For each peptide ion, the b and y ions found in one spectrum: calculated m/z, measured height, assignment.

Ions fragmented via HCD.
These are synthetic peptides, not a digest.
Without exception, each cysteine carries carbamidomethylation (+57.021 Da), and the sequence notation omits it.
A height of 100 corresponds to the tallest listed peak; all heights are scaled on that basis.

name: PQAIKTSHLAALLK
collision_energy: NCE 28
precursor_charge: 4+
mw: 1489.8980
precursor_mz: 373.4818
mz: [147.113,226.119,260.197,288.496,297.156,314.723,326.191,349.870,373.281,383.253,410.240,426.769,432.240,444.318,465.289,477.293,488.782,515.355,524.301,541.340,559.819,616.362,628.439,639.382]
rel_int: [60,60,42,11,65,6,8,18,16,24,19,17,100,40,7,29,21,65,24,12,81,19,18,7]
label: ["y_1","b_2","y_2","b_8^3","b_3","y_6^2","b_9^3","b_10^3","y_3","y_7^2","b_4","y_8^2","b_8^2","y_4","y_13^3","y_9^2","b_9^2","y_5","b_10^2","y_10^2","b_11^2","b_12^2","y_6","b_6"]

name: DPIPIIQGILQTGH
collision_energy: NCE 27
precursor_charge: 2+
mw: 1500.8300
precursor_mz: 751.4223
mz: [156.077,213.087,314.146,326.171,423.224,442.204,483.772,536.308,540.314,555.289,588.840,645.382,649.392,668.373,693.909,725.394,777.451,834.472,853.453,947.556,966.537,1060.640,1079.621,1176.674,1188.699,1289.746,1289.758]
rel_int: [5,17,4,29,4,3,2,4,1,7,100,12,3,1,1,12,2,1,7,1,11,1,3,53,1,1,1]
label: ["y_1","b_2","y_3","b_3","b_4","y_4","y_9^2","b_5","y_10^2","y_5","y_11^2","y_12^2","b_6","y_6","y_13^2","y_7","b_7","b_8","y_8","b_9","y_9","b_10","y_10","y_11","b_11","b_12","y_12"]

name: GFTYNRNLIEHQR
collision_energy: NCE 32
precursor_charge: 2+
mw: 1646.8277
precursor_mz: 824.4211
mz: [175.119,205.097,303.178,306.145,440.236,569.279,673.336,682.363,737.365,739.352,795.447,909.490,966.479,1079.563,1208.606,1345.665,1473.723]
rel_int: [76,5,23,10,100,27,10,27,22,9,16,37,17,32,82,16,9]
label: ["y_1","b_2","y_2","b_3","y_3","y_4","b_11^2","y_5","b_12^2","b_6","y_6","y_7","b_8","b_9","b_10","b_11","b_12"]

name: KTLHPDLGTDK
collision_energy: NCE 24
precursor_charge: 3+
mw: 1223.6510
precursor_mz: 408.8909
mz: [147.113,240.650,262.140,343.234,346.690,363.187,373.190,420.209,431.743,441.719,480.293,482.267,498.261,533.293,539.780,548.785,648.320,692.373,745.373,882.432]
rel_int: [9,4,1,1,6,1,100,8,2,16,32,2,6,15,14,48,13,1,29,2]
label: ["y_1","b_4^2","y_2","b_3","b_6^2","y_3","y_7^2","y_4","b_8^2","y_8^2","b_4","b_9^2","y_9^2","y_5","b_10^2","y_10^2","y_6","b_6","y_7","y_8"]

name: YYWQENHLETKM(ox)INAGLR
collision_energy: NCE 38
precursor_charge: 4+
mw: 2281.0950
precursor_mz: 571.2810
mz: [175.119,288.203,327.134,345.224,395.716,416.262,459.763,510.287,513.213,530.305,631.350,643.389,699.880,756.901,790.424,821.422,885.452,918.519,1019.567,1021.416,1148.609,1261.693]
rel_int: [35,1,14,28,1,44,8,7,1,100,6,81,7,2,32,6,3,6,9,7,10,5]
label: ["y_1","y_2","b_2","y_3","y_7^2","y_4","y_8^2","y_9^2","b_3","y_5","y_11^2","y_6","y_12^2","y_13^2","y_7","y_14^2","y_15^2","y_8","y_9","b_7","y_10","y_11"]

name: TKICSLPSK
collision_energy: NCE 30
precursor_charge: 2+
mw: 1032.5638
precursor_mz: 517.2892
mz: [147.113,230.150,234.145,252.136,331.198,343.234,352.194,402.718,444.282,466.765,503.265,531.314,590.297,691.344,703.381,800.433,804.428,887.466,932.523]
rel_int: [12,44,10,1,67,19,1,2,5,24,3,13,4,52,13,1,100,4,1]
label: ["y_1","b_2","y_2","b_4^2","y_3","b_3","b_6^2","y_7^2","y_4","y_8^2","b_4","y_5","b_5","y_6","b_6","b_7","y_7","b_8","y_8"]

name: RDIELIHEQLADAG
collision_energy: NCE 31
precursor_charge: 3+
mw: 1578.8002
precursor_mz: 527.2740
mz: [147.076,262.103,272.135,333.140,385.219,439.248,503.769,514.262,567.799,624.341,627.346,659.859,717.373,740.430,752.891,877.489,1006.532]
rel_int: [14,2,1,1,1,8,16,3,82,50,4,19,100,11,3,6,4]
label: ["y_2","y_3","b_2","y_4","b_3","b_7^2","b_8^2","b_4","b_9^2","b_10^2","b_5","b_11^2","b_12^2","b_6","b_13^2","b_7","b_8"]

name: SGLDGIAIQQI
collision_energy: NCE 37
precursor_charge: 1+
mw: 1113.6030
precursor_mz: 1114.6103
mz: [132.102,145.061,258.145,260.160,373.172,388.219,430.193,543.277,614.314,727.398]
rel_int: [26,20,100,31,99,9,84,42,59,8]
label: ["y_1","b_2","b_3","y_2","b_4","y_3","b_5","b_6","b_7","b_8"]

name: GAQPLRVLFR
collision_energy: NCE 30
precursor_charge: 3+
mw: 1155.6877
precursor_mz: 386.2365
mz: [129.066,175.119,257.124,322.187,345.724,402.266,435.271,450.793,514.822,534.340]
rel_int: [9,6,1,4,3,2,2,100,35,3]
label: ["b_2","y_1","b_3","y_2","y_5^2","y_6^2","y_3","y_7^2","y_8^2","y_4"]

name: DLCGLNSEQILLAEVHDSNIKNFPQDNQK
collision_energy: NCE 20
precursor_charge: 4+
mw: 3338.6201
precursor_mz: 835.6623
mz: [229.118,389.149,389.214,446.170,559.254,661.989,673.297,699.684,716.863,729.353,737.378,774.376,784.062,817.759,842.906,860.773,876.421,889.784,892.440,903.450,927.798,956.961,965.493,984.500,992.480,1037.844,1049.022,1105.564,1162.106,1226.135,1290.656]
rel_int: [27,42,5,22,22,5,7,5,5,9,7,22,3,10,11,13,2,35,8,3,89,10,20,100,18,54,18,19,7,6,3]
label: ["b_2","b_3","y_3","b_4","b_5","y_17^3","b_6","y_18^3","y_12^2","y_6","y_19^3","y_13^2","b_21^3","y_21^3","y_14^2","y_22^3","y_7","y_23^3","y_15^2","b_24^3","y_24^3","y_16^2","y_25^3","y_26^3","y_17^2","y_27^3","y_18^2","y_19^2","y_20^2","y_21^2","y_22^2"]

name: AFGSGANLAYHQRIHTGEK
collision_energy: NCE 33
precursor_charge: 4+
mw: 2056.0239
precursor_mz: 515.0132
mz: [147.113,219.113,276.134,333.177,434.225,447.234,484.767,496.257,522.943,553.297,571.283,594.633,594.640,613.647,634.828,670.347,726.889,783.910,789.389,819.429,847.940,968.527,1105.586]
rel_int: [43,33,9,17,21,19,9,12,12,26,19,10,10,12,53,100,41,74,10,27,41,11,11]
label: ["y_1","b_2","b_3","y_3","y_4","y_11^3","y_8^2","b_14^3","y_13^3","y_9^2","y_5","b_17^3","y_16^3","y_17^3","y_10^2","y_11^2","y_12^2","y_13^2","b_9","y_14^2","y_15^2","y_8","y_9"]